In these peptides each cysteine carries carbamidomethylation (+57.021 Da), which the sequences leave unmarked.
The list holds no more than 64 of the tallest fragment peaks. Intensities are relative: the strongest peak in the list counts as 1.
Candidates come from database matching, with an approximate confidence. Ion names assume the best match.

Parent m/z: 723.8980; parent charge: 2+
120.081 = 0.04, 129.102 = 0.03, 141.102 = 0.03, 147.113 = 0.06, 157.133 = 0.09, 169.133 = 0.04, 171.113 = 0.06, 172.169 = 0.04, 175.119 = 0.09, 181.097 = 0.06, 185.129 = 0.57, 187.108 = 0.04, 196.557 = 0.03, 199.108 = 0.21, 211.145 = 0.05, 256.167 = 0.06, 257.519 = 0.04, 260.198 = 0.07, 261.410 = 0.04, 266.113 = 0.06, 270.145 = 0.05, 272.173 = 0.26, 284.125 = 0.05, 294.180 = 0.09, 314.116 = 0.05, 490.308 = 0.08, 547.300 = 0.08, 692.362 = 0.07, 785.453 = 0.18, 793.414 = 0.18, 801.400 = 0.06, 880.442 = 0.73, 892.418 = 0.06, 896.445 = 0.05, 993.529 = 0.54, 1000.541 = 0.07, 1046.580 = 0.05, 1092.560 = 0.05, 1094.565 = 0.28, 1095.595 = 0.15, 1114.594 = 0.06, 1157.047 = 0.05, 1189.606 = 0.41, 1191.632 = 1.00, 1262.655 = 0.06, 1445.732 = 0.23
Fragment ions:
| m/z | ion |
|---|---|
| 147.113 | y1 |
| 260.198 | y2 |
| 490.308 | y4 |
| 692.362 | y6 |
| 793.414 | y7 |
| 880.442 | y8 |
| 993.529 | y9 |
| 1094.565 | y10 |
| 1191.632 | y11 |
| 1262.655 | y12 |
| 185.129 | b2 |
| 256.167 | b3 |
| 129.102 | y1-H2O |
| 157.133 | a2 |
| 171.113 | internal-PT-CO |
| 181.097 | internal-PT-H2O |
| 199.108 | internal-PT |
| 270.145 | internal-APT |
ID: LAAPTLSTSDVMLK
ID confidence: 0.99
Molecular formula: C63H111N15O21S
Theoretical neutral mass: 1445.7800 Da
Precursor error: +1.0 ppm
From protein: Uncharacterized protein LOC113503629 isoform X1 (LOC113503629, A0A7E5WLB1)
Protein positions: 805-818
Taxon: Trichoplusia ni
Neutral mass: 1445.781 Da
Order not fixed by the main ion series: L1-A2, S9-D10, V11-M12

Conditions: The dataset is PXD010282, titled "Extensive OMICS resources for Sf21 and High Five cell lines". Organisms in this study: Spodoptera frugiperda and Trichoplusia ni. Conditions of this sample: strain: High Five; material: cells; extract: tryptic peptides, high pH reversed-phase prefractionated; method: MaxQuant Andromeda peak list, HCD FTMS. The proteins underwent trypsin digestion. Fragment peaks have been charge-reduced to 1+ wherever their charge could be determined.